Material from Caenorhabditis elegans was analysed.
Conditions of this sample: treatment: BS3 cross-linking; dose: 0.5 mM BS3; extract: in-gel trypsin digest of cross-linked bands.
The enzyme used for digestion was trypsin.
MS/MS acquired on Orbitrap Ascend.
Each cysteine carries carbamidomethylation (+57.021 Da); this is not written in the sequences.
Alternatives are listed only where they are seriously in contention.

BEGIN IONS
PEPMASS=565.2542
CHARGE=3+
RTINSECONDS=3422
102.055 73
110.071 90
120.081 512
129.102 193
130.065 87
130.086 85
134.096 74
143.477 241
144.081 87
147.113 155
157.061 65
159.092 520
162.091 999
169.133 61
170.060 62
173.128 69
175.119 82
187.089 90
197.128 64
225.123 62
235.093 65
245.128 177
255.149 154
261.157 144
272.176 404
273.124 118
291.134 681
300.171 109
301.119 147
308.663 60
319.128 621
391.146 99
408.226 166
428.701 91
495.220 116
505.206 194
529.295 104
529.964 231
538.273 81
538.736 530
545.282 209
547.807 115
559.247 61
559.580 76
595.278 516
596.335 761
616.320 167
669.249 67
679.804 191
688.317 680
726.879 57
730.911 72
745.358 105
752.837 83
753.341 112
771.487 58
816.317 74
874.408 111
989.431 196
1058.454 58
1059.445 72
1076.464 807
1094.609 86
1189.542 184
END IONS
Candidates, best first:
1) [Acetyl]-FEWLSDEEAHFNK: 0.75
Measured neutral mass: 1692.741 Da
Fragment ions: a1 162.091; y9 1076.464; a2 291.134; y11++ 688.317; b2 319.128; y9++ 538.736; imm(W) 159.092; y10++ 595.278; imm(F) 120.081; WL-CO internal 272.176; y4 545.282; y8 989.431; b3 505.206; y1-H2O 129.102; y11-NH3++ 679.804; y10 1189.542; y5 616.320; y3 408.226; y1 147.113; b2-H2O 301.119; y2 261.157; y8++ 495.220; y12++ 13C 753.341; y7 874.408; WL internal 300.171; y6 745.358; y7-H2O++ 428.701; imm(H) 110.071; y1-NH3 130.086; y12++ 752.837; precursor-NH3+++ 559.580; imm(E) 102.055; y9-NH3 1059.445; precursor-H2O+++ 559.247; y5++ 308.663; y9-H2O 1058.454